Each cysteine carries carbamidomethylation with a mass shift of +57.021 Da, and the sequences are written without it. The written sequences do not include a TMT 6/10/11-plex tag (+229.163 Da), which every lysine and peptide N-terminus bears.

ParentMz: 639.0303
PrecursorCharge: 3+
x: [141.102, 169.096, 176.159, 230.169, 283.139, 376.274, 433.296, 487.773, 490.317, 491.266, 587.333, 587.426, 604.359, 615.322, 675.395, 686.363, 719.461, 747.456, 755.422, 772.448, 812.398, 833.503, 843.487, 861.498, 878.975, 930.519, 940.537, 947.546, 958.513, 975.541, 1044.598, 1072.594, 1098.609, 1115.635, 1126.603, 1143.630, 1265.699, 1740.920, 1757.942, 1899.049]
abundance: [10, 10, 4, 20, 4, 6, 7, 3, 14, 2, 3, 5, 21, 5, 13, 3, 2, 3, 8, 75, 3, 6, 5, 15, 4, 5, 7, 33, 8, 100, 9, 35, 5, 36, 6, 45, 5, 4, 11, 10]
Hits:
1. KCNNPAPANGGK (confidence 99%)
Chemical formula: C73[13C]12H142N21[15N]3O23S
Calculated mass: 1914.0714 Da
From protein: Uncharacterized protein (NEMVEDRAFT_v1g79287, A7RET2)
Location: 27-38
Protein's organism: Nematostella vectensis
Observed mass: 1914.069 Da
Stretches of unproven order: none
Labelled peaks: 376.274 -> y1 | 433.296 -> y2 | 490.317 -> y3 | 604.359 -> y4 | 675.395 -> y5 | 772.448 -> y6 | 843.487 -> y7 | 940.537 -> y8 | 587.426 -> b1 | 747.456 -> b2 | 861.498 -> b3 | 975.541 -> b4 | 1072.594 -> b5 | 1143.630 -> b6 | 587.333 -> y4-NH3 | 755.422 -> y6-NH3 | 958.513 -> b4-NH3 | 1126.603 -> b6-NH3 | 719.461 -> a2 | 833.503 -> a3 | 947.546 -> a4 | 1044.598 -> a5 | 1115.635 -> a6 | 141.102 -> internal-PA-CO | 169.096 -> internal-PA | 283.139 -> internal-NPA | 230.169 -> whole tag

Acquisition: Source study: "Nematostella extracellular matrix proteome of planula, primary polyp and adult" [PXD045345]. This one is from Nematostella vectensis. Proteolytic enzyme: trypsin. Instrument used: Q Exactive.